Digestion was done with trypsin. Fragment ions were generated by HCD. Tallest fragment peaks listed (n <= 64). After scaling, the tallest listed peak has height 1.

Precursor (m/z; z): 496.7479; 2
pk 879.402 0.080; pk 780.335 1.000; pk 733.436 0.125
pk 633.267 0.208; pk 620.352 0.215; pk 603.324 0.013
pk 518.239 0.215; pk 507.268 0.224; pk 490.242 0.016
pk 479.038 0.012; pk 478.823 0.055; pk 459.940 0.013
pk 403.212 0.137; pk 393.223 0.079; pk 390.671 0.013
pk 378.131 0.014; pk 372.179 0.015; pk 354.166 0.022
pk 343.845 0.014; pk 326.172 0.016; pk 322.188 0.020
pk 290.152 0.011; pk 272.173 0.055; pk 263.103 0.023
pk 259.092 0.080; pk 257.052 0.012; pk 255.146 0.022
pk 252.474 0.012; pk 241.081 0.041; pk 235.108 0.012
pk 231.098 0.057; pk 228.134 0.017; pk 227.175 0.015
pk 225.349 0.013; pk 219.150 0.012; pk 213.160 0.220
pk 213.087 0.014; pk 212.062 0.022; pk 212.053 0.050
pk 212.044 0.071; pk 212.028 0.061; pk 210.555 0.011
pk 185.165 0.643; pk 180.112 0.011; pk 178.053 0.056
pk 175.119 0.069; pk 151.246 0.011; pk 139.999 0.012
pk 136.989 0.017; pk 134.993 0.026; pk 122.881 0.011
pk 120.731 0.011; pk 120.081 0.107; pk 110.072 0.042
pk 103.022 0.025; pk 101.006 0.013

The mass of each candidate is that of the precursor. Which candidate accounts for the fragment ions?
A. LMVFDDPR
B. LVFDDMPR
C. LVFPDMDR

Selected: B, LVFDDMPR. b and y ions matched in the spectrum: 3 for A, 9 for B and 6 for C.

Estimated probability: 99%
Matched peaks: 780.335 [y6]; 185.165 [a2]; 213.160 [b2]; 518.239 [y4]; 633.267 [y5]; 403.212 [y3]; 120.081 [immonium F]; 879.402 [y7]; 175.119 [y1]; 272.173 [y2]; 263.103 [int(FD)]; 255.146 [y2-NH3]; 378.131 [int(FDD)]; 390.671 [y6++]; 235.108 [int(FD-CO)]